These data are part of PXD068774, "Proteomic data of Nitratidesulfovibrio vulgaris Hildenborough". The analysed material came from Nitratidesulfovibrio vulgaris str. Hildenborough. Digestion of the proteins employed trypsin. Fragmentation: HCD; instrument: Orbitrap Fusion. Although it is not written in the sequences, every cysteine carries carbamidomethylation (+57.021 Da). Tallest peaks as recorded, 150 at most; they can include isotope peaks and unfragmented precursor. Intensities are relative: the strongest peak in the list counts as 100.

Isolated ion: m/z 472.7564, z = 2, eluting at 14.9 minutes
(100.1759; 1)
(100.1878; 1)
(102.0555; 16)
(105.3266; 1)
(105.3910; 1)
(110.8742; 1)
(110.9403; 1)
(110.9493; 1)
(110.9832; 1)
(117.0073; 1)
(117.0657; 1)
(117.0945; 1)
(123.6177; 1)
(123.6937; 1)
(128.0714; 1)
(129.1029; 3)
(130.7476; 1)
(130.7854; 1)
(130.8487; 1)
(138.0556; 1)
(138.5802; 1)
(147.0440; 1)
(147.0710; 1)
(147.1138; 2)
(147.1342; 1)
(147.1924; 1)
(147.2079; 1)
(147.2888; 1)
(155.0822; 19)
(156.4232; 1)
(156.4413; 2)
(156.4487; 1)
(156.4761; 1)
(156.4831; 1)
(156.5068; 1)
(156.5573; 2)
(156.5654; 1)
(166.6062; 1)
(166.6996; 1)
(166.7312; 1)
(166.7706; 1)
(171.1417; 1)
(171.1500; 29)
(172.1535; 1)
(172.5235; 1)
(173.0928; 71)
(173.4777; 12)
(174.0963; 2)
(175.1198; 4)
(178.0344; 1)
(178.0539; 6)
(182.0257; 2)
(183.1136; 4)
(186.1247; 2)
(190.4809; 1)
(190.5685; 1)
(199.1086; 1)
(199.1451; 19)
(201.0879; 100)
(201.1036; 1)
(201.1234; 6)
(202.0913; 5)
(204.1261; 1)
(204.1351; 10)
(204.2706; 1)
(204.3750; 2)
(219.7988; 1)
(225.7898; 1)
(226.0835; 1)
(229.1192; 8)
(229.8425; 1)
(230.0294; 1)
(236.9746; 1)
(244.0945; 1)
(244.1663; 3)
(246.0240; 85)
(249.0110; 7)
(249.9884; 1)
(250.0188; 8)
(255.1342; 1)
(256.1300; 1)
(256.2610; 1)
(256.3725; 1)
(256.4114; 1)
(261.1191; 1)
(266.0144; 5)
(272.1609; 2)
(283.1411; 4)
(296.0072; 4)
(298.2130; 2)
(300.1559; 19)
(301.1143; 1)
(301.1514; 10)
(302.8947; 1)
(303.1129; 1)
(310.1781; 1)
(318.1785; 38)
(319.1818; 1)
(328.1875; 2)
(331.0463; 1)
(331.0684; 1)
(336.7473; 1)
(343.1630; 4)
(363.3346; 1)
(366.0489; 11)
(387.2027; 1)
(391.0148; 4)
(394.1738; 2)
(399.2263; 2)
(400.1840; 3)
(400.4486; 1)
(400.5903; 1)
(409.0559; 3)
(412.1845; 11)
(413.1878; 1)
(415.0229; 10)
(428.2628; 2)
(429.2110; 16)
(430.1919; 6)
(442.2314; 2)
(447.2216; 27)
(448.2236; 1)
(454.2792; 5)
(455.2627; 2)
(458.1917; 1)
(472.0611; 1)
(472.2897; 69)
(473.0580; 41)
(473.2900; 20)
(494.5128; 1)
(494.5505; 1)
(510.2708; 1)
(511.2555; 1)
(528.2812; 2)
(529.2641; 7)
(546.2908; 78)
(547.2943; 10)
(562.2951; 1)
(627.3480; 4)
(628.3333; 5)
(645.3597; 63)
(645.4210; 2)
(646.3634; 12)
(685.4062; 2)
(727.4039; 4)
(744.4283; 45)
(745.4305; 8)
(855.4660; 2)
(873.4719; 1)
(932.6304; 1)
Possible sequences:
1) AEVVVENGK | 99%
Monoisotopic mass: 943.4975 Da | Intensity explained: 60% | Backbone bonds with an ion: 8 of 8 | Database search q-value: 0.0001 | From protein: Periplasmic [NiFe] hydrogenase large subunit (hysA, Q72AS3) | Position in protein: 33-41 | Protein's organism: Nitratidesulfovibrio vulgaris | Stretches of unproven order: none
Marked peaks: E immonium = 102.0555 | y1-H2O = 129.1029 | y1 = 147.1138 | int(VV-CO) = 171.1500 | int(VV-CO) isotope = 172.1535 | a2 = 173.0928 | a2 isotope = 174.0963 | y2-H2O = 186.1247 | int(VV) = 199.1451 | b2 = 201.0879 | int(EV-CO) = 201.1234 | b2 isotope = 202.0913 | y2 = 204.1351 | int(EN-H2O) = 226.0835 | int(EV) = 229.1192 | int(EN) = 244.0945 | a3 = 272.1609 | int(VVV) = 298.2130 | b3 = 300.1559 | int(ENG) = 301.1143 | y3-NH3 = 301.1514 | int(EVV-H2O) = 310.1781 | y3 = 318.1785 | y3 isotope = 319.1818 | int(EVV) = 328.1875 | int(VEN) = 343.1630 | b4 = 399.2263 | int(VENG) = 400.1840 | y4-H2O = 429.2110 | y4-NH3 = 430.1919 | int(VVEN) = 442.2314 | y4 = 447.2216 | y4 isotope = 448.2236 | y5-H2O = 528.2812 | y5-NH3 = 529.2641 | y5 = 546.2908 | y5 isotope = 547.2943 | y6-H2O = 627.3480 | y6-NH3 = 628.3333 | y6 = 645.3597 | y6 isotope = 646.3634 | y7-NH3 = 727.4039 | y7 = 744.4283 | y7 isotope = 745.4305 | y8-H2O = 855.4660 | y8 = 873.4719